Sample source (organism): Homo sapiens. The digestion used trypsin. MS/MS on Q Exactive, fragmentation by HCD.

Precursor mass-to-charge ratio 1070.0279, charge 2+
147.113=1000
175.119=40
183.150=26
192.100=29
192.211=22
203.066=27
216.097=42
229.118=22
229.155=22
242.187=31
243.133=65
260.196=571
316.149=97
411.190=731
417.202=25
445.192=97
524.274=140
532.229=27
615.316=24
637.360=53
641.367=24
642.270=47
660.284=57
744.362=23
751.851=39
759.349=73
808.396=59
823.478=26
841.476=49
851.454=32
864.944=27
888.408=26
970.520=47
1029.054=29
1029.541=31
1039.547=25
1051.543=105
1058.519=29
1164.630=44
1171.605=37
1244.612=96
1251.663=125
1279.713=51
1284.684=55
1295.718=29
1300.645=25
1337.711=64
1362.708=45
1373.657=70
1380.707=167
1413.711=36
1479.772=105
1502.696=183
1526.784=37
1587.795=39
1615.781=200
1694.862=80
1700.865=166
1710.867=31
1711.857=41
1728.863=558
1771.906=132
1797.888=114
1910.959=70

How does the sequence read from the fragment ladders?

The precursor appears at m/z 1070.0279 with charge 2+; its neutral mass is 2138.041 Da.

The y ladder begins at 19.018 (water plus a proton) and is read from the C-terminus:
y1 147.113: +128.095 = K
y2 260.196: +113.083 = L/I
y3 411.190: +150.994 = C(+47.98)
y4 524.274: +113.084 = L/I
y5 637.360: +113.086 = L/I
y ion 1051.543: +414.183 = a gap that this step does not resolve
y ion 1164.630: +113.087 = L/I
y ion 1251.663: +87.033 = S
y ion 1380.707: +129.044 = E
y ion 1479.772: +99.065 = V
y ion 1694.862: +215.090 = a mass that would fit N + T, or Q + S
Gap from the last y ion to MH+: 444.19 = a gap that this step does not resolve

b series read N-terminus first; origin at a proton (1.007):
b2 203.066: +202.059 = a mass that would fit A + M, or D + S
b3 316.149: +113.083 = L/I
b4 445.192: +129.043 = E
b5 532.229: +87.037 = S
b6 660.284: +128.055 = Q
b7 759.349: +99.065 = V
b ion 1244.612: +485.263 = a gap that this step does not resolve
b ion 1373.657: +129.045 = E
b ion 1502.696: +129.039 = E
b ion 1615.781: +113.085 = L/I
b ion 1728.863: +113.082 = L/I
Step from the final b ion to the whole peptide (MH+ - H2O): 392.17 = a gap that this step does not resolve

From b 1244.612, y 1051.543 and the neutral mass: 156.10 = R

The steps fix [202.059]LESQVESLREELLC[Trioxidation]LK, where a mass stands for residues that they leave open. L stands for leucine or isoleucine, which have the same mass.

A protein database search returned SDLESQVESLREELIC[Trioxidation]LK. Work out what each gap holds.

SD weighs 202.059, for the gap of 202.059.
Peptide mass: 2138.041 Da (calculated).

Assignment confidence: 0.90
Identified fragments:
m/z 147.113: y1
m/z 203.066: b2
m/z 216.097: int(SQ)
m/z 229.118: int(DL)
m/z 242.187: y2-H2O
m/z 243.133: int(LE)
m/z 260.196: y2
m/z 316.149: b3
m/z 411.190: y3
m/z 445.192: b4
m/z 524.274: y4
m/z 532.229: b5
m/z 637.360: y5
m/z 642.270: b6-H2O
m/z 660.284: b6
m/z 751.851: b13++
m/z 759.349: b7
m/z 808.396: b14++
m/z 864.944: b15++
m/z 1051.543: y8
m/z 1164.630: y9
m/z 1244.612: b11
m/z 1251.663: y10
m/z 1373.657: b12
m/z 1380.707: y11
m/z 1479.772: y12
m/z 1502.696: b13
m/z 1587.795: a14
m/z 1615.781: b14
m/z 1694.862: y14
m/z 1700.865: a15
m/z 1710.867: b15-H2O
m/z 1711.857: b15-H2O iso1
m/z 1728.863: b15